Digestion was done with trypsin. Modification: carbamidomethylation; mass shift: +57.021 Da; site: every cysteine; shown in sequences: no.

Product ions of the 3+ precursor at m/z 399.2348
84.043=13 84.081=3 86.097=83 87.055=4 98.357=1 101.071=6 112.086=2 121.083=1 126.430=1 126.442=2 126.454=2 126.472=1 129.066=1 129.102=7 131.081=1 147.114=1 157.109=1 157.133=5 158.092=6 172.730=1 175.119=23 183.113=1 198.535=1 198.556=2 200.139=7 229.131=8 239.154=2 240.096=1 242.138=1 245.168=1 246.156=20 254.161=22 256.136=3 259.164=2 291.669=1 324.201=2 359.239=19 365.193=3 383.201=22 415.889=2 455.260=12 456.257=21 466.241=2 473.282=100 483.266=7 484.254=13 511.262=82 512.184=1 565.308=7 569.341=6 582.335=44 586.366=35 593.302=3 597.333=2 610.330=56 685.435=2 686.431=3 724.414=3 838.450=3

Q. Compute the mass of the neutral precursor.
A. Taking the proton mass 1.00728 off the m/z and then multiplying by 3 gives 1194.683 Da.

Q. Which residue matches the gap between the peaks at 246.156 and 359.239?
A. Taking the difference yields 113.083, in agreement with leucine or isoleucine (L/I), residue mass 113.084.

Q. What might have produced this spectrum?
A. RPEQVLNLAR (secure)

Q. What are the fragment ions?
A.
175.119 y(1)
246.156 y(2)
359.239 y(3)
473.282 y(4)
586.366 y(5)
685.435 y(6)
254.161 b(2)
383.201 b(3)
511.262 b(4)
256.136 b(4)++
610.330 b(5)
157.109 y(1)-H2O
158.092 y(1)-NH3
229.131 y(2)-NH3
456.257 y(4)-NH3
569.341 y(5)-NH3
365.193 b(3)-H2O
593.302 b(5)-NH3
483.266 a(4)
582.335 a(5)
455.260 internal QVLN
84.043 imm. E-H2O
86.097 imm. L/I
87.055 imm. N
101.071 imm. Q
112.086 imm. R-NH3

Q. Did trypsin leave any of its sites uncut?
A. No, none.

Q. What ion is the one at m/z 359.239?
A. m/z 359.239 is labelled y(3), which refers to the last 3 residues (LAR), charge 1+.

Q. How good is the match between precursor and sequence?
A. Calculation gives m/z 399.2350, hence an error of -0.6 ppm.